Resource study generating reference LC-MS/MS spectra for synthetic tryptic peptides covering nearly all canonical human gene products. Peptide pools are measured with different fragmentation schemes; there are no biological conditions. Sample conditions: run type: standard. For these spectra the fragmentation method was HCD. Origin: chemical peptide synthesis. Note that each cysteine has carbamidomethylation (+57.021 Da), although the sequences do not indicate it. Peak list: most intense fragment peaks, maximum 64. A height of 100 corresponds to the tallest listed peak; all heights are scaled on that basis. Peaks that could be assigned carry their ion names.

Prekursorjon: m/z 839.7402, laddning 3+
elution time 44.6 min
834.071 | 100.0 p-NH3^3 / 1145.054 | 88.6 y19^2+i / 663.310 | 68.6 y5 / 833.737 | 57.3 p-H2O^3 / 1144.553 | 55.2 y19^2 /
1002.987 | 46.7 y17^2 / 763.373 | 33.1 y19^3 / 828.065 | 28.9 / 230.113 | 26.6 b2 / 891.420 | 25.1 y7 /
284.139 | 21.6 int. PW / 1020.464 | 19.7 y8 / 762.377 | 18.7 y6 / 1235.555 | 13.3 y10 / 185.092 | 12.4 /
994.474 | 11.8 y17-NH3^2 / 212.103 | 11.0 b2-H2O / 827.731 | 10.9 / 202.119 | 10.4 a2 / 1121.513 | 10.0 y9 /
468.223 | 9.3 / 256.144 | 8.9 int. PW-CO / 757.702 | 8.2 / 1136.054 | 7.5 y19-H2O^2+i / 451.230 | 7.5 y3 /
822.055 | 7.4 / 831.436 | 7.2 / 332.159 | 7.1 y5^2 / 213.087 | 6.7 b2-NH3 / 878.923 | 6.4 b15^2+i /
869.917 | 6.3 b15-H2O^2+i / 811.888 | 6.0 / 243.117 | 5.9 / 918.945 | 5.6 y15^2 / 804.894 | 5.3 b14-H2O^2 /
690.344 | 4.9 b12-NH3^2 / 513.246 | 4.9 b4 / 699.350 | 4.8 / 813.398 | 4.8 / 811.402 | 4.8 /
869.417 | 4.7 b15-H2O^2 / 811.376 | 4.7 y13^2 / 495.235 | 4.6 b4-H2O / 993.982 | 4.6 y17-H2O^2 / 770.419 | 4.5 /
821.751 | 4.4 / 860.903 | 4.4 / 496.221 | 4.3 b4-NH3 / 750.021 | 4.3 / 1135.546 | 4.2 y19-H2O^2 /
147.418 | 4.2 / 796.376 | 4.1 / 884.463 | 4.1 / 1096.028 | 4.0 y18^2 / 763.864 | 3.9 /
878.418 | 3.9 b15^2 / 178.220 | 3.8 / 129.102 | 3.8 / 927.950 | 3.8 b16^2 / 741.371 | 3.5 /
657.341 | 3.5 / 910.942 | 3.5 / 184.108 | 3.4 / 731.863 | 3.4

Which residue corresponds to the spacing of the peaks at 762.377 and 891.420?
The peaks are 129.043 apart, matching glutamate (E) with residue mass 129.043.

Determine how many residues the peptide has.
Length: 21 residues.

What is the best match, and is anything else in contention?
1) QTPWPAKSWSLNTEEVPDFER, probability 99%